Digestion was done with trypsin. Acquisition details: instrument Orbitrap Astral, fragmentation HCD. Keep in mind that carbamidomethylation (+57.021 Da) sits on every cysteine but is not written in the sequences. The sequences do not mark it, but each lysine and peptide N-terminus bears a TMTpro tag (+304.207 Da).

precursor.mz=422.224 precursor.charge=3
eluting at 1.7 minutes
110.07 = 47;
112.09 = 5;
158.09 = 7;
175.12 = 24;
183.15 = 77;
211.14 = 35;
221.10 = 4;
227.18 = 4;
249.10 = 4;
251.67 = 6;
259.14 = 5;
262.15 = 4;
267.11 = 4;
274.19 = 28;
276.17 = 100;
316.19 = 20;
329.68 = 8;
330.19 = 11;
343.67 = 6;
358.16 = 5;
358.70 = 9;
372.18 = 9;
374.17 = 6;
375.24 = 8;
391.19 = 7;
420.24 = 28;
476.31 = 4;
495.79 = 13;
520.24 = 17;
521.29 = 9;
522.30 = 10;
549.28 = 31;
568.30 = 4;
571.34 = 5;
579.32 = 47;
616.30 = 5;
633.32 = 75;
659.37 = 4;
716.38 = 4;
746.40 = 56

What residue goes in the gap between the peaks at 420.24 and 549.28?
Observed 129.04, residue mass 129.04, matched to glutamate (E).

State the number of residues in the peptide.
A total of 8 residues.

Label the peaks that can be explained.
{"y(1) +R": 175.12, "y(2) +S": 262.15, "y(3) +I": 375.24, "y(4) +F": 522.30, "y(5) +G": 579.32, "y(6) +H": 716.38, "y(6)^2+": 358.70, "b(1) +D": 420.24, "b(2) +E": 549.28, "b(3)^2+ +H": 343.67, "b(4)^2+ +G": 372.18, "y(1)-NH3": 158.09, "a(2)": 521.29, "imm. H": 110.07, "imm. R-NH3": 112.09}

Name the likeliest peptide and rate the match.
DEHGFISR [99%]

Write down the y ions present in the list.
y1, y2, y3, y4, y5 and y6.

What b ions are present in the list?
b1, b2, b3 and b4.

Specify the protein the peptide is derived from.
Alpha-crystallin B chain (CRYAB, P02511), residues 109 to 116 (other genes whose proteins hold it: 1).